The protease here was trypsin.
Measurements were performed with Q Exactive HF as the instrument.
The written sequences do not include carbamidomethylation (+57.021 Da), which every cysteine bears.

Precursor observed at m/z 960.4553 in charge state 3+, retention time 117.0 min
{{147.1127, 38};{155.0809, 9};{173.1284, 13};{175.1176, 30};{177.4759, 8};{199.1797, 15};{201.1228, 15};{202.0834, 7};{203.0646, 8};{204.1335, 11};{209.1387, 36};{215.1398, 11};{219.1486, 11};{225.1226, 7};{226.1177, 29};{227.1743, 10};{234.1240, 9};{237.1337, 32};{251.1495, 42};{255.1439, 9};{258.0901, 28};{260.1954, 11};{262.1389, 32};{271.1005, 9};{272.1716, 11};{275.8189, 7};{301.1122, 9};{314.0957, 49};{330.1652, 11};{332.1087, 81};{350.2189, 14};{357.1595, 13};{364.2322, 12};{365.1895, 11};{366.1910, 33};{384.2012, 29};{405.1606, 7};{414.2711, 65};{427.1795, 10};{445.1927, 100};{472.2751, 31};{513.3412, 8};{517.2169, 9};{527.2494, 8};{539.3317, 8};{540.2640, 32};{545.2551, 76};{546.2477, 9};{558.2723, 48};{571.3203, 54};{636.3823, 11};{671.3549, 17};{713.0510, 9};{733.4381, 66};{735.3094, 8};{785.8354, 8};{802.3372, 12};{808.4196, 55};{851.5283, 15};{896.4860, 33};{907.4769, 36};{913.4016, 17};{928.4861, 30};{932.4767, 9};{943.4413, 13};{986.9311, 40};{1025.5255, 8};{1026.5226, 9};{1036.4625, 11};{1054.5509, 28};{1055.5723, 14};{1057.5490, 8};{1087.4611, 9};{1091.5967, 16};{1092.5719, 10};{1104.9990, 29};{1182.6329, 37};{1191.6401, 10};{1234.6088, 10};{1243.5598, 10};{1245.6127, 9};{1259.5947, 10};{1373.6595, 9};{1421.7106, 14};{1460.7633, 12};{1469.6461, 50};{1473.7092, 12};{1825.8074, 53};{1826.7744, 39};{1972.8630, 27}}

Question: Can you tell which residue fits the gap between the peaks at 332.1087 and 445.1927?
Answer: For a gap of 113.0840, the match is leucine or isoleucine (L/I), with residue mass 113.0841.

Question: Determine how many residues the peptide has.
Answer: The peptide is 25 residues long.

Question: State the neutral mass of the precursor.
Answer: With 1.00728 as the proton mass, (m/z − 1.00728) × 3 = 2878.344 Da.

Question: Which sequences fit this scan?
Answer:
- DSELLIHVFPCVPERPGMPCPGEDK, probability 99%

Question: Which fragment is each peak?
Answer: 147.11 y1 | 155.08 internal PG | 199.18 internal LL-CO | 203.06 b2 | 209.14 internal HV-CO | 227.17 internal LL | 237.13 internal HV | 251.15 internal IH | 258.09 internal PC | 262.14 y2 | 314.10 b3-H2O | 330.17 internal SEL | 332.11 b3 | 350.22 internal IHV | 357.16 internal PCV | 364.23 internal LIH | 384.20 internal HVF | 405.16 internal FPC | 427.18 b4-H2O | 445.19 b4 | 527.25 y5-H2O | 540.26 b5-H2O | 545.26 y5 | 558.27 b5 | 671.35 b6 | 802.34 y7 | 808.42 b7 | 907.48 b8 | 913.40 y16 2+ | 986.93 y17 2+ | 1036.46 y18 2+ | 1054.55 b9 | 1087.46 y10 | 1105.00 y19 2+ | 1243.56 y11 | 1373.66 y24-H2O 2+ | 1469.65 y13 | 1825.81 y16 | 1972.86 y17

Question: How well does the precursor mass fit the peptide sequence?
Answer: Computed m/z 960.4557, giving -0.4 ppm error.